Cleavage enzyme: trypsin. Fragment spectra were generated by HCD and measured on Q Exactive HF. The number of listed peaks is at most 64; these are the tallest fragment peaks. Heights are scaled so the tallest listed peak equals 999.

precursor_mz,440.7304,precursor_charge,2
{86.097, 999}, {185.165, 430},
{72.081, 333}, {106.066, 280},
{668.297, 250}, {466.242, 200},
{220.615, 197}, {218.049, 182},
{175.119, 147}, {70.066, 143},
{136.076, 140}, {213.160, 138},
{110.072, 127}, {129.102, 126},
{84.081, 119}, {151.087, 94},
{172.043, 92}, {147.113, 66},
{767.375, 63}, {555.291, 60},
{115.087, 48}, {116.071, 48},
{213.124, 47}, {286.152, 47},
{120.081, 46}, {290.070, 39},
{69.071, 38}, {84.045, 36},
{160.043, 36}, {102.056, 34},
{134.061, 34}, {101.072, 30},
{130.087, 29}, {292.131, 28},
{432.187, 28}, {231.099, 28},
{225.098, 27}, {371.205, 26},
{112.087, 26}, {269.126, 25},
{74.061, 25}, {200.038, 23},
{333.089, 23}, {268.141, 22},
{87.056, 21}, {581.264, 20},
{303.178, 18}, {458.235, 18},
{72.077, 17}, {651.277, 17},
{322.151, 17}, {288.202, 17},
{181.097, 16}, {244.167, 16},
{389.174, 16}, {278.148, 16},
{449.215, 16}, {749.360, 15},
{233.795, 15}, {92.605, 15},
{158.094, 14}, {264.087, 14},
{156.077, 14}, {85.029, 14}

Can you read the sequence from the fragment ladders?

Precursor m/z = 440.7304, charge = 2+, neutral mass = 879.446 Da.

y series, read from the C-terminus, beginning at water plus a proton (19.018):
y1 175.119: +156.101 = R
y2 303.178: +128.059 = Q
y3 466.242: +163.064 = Y
y4 581.264: +115.022 = D
y5 668.297: +87.033 = S
y6 767.375: +99.078 = V
Remainder from the last y ion to MH+: 113.08 = L/I

Peptide match IVSDYQR; calc. mass 879.445 Da. The steps do not tell L from I, so the letters chosen there are not shown by the ladders.

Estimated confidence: 99%
Fragment annotation:
- immonium V, 72.081
- immonium Q-NH3, 84.045
- immonium L/I, 86.097
- immonium Q, 101.072
- immonium R-NH3, 112.087
- immonium Y, 136.076
- y1-NH3, 158.094
- y1, 175.119
- a2, 185.165
- b2, 213.160
- y2-NH3, 286.152
- YQ internal, 292.131
- y2, 303.178
- y3-NH3, 449.215
- y3, 466.242
- y4, 581.264
- y5-NH3, 651.277
- y5, 668.297
- y6-H2O, 749.360
- y6, 767.375